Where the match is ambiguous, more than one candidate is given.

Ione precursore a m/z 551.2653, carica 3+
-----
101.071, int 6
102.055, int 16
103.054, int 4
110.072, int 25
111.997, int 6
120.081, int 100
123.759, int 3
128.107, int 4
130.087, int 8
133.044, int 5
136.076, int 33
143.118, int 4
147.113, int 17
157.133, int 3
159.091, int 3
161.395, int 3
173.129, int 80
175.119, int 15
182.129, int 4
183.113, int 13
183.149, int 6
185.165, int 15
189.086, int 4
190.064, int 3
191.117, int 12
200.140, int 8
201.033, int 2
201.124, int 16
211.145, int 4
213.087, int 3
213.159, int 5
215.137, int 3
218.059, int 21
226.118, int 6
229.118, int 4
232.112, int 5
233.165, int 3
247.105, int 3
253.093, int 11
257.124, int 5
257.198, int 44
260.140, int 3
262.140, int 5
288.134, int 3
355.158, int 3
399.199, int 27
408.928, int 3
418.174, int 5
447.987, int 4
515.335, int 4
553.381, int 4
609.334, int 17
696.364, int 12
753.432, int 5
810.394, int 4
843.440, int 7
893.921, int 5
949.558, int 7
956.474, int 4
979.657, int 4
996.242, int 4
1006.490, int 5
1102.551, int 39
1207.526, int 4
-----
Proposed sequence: SLGC(cam)VEYFSPIHDK (99%)
Calculated monoisotopic mass: 1650.7712 Da
Precursor mass error: +1.7 ppm
Cleavages seen: 9 of 13
From protein: Cobyrinic acid a,c-diamide synthase (TPE_1166, S6A3L0)
Location: 259-272
What each peak is:
* 120.081 = immonium F
* 173.129 = a2
* 136.076 = immonium Y
* 399.199 = y3
* 110.072 = immonium H
* 218.059 = internal GC(cam)
* 147.113 = y1
* 609.334 = y5
* 201.124 = b2
* 102.055 = immonium E
* 183.113 = b2-H2O
* 696.364 = y6
* 253.093 = internal HD
* 130.087 = y1-NH3
* 843.440 = y7
* 183.149 = internal PI-CO
* 262.140 = y2
* 1006.490 = y8
* 133.044 = immonium C(cam)
* 418.174 = b4
* 229.118 = internal VE
* 211.145 = internal PI
* 190.064 = internal GC(cam)-CO

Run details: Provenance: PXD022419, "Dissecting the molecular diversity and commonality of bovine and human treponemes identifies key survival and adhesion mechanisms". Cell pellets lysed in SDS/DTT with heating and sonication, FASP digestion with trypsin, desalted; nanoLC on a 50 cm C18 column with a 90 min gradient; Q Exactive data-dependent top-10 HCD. Sample details: organism: Treponema pedis; material: cell pellet. Digestion was done with trypsin. Data were collected on Q Exactive.